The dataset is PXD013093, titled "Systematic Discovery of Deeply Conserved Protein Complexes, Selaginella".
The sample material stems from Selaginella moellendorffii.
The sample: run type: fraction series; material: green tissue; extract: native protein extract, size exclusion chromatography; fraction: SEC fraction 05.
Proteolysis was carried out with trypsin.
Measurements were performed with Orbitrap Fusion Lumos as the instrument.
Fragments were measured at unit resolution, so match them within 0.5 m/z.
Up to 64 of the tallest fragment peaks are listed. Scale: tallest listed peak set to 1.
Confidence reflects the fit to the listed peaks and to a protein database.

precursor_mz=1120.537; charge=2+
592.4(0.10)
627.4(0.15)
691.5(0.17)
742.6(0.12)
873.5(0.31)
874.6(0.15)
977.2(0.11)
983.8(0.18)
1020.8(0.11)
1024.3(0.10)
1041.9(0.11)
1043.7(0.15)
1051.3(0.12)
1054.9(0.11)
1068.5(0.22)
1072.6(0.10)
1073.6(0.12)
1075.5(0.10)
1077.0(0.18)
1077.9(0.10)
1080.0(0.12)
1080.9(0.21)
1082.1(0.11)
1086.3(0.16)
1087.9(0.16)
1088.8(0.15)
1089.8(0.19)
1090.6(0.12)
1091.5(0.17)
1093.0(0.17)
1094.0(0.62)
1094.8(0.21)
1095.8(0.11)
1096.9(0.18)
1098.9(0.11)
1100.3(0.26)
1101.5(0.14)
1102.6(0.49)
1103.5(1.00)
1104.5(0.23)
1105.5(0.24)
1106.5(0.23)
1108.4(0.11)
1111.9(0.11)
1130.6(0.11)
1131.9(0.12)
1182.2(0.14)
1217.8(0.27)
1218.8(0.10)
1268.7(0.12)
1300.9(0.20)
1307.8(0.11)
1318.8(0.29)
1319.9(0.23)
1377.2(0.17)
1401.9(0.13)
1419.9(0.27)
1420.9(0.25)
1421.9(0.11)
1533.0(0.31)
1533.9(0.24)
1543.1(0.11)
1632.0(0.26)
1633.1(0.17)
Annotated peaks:
b5-NH3 592.4
y5 627.4
b6-NH3 691.5
y6 742.6
y7 873.5
y7+i 874.6
y9 1043.7
precursor-H2O^2 1111.9
y10 1130.6
y11 1217.8
y11+i 1218.8
y12 1318.8
y12+i 1319.9
y13-H2O 1401.9
y13 1419.9
y13+i 1420.9
y14 1533.0
y14+i 1533.9
y15 1632.0
y15+i 1633.1
Peptide: QFGYIVLTTSSGIMDHDEAR
Est. probability: 99%
Mods: none
Elemental formula: C97H150N26O33S
Theoretical neutral mass: 2239.0579 Da
Matched intensity: 32%
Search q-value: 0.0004
Order taken from the database: Q1-I5, G12-I13, H16-R20